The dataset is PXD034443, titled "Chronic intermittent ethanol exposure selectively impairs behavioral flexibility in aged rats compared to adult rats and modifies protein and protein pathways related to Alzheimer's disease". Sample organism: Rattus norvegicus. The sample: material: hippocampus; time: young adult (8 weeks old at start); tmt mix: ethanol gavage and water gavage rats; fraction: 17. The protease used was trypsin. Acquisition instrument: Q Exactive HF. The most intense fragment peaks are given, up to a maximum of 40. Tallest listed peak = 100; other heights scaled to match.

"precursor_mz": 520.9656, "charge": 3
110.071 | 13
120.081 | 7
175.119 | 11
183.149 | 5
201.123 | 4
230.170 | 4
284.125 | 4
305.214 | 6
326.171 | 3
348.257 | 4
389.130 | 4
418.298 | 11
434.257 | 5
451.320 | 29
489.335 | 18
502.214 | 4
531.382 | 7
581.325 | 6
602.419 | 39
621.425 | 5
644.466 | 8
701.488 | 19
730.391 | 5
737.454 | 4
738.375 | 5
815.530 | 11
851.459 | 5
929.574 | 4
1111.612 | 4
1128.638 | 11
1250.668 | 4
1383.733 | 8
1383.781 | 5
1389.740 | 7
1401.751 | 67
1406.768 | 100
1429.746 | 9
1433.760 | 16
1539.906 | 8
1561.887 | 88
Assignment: DSADLLPLDGLK[+304.2071] (moderate, 70%)
Precursor neutral mass: 1559.875 Da
Labelled peaks:
110.071 | 13 (?)
120.081 | 7 (?)
175.119 | 11 (?)
183.149 | 5 (?)
201.123 | 4 (?)
230.170 | 4 (?)
284.125 | 4 (?)
305.214 | 6 (intact tag)
326.171 | 3 (?)
348.257 | 4 (?)
389.130 | 4 (b4)
418.298 | 11 (?)
434.257 | 5 (?)
451.320 | 29 (y1)
489.335 | 18 (?)
502.214 | 4 (b5)
531.382 | 7 (?)
581.325 | 6 (?)
602.419 | 39 (?)
621.425 | 5 (y3)
644.466 | 8 (?)
701.488 | 19 (?)
730.391 | 5 (?)
737.454 | 4 (?)
738.375 | 5 (?)
815.530 | 11 (?)
851.459 | 5 (?)
929.574 | 4 (y6-NH3)
1111.612 | 4 (?)
1128.638 | 11 (?)
1250.668 | 4 (?)
1383.733 | 8 (?)
1383.781 | 5 (?)
1389.740 | 7 (?)
1401.751 | 67 (?)
1406.768 | 100 (?)
1429.746 | 9 (?)
1433.760 | 16 (?)
1539.906 | 8 (?)
1561.887 | 88 (?)